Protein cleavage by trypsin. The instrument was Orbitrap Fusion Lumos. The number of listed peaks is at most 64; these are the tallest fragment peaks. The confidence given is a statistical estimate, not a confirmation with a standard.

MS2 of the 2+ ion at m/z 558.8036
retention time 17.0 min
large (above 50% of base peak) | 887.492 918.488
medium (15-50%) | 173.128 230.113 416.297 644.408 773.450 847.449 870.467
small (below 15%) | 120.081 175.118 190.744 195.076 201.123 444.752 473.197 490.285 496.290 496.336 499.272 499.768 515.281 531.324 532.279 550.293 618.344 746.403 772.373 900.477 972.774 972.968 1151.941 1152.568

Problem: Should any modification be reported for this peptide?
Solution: No, none.

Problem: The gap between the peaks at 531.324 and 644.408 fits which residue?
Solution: The gap equals 113.084 and corresponds to leucine or isoleucine (L/I), which has a residue mass of 113.084.

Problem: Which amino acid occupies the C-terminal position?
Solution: Arginine (R)

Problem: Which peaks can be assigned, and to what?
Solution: y1 (175.12); y3 (416.30); y4 (531.32); y5 (644.41); y6 (773.45); y7 (887.49); b2 (230.11); b4 (473.20); y7-NH3 (870.47); y8-H2O^2+ (499.27); y8-NH3^2+ (499.77); precursor-NH3^2+ (550.29)

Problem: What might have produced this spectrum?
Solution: TQNEIDKLR, 99%

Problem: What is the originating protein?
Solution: Kinase (SS50377_18486, V6LCH9), residues 660 to 668.

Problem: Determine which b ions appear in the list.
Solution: b2 and b4.

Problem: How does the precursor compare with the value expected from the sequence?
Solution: By calculation the m/z is 558.8040, which means an error of -0.8 ppm.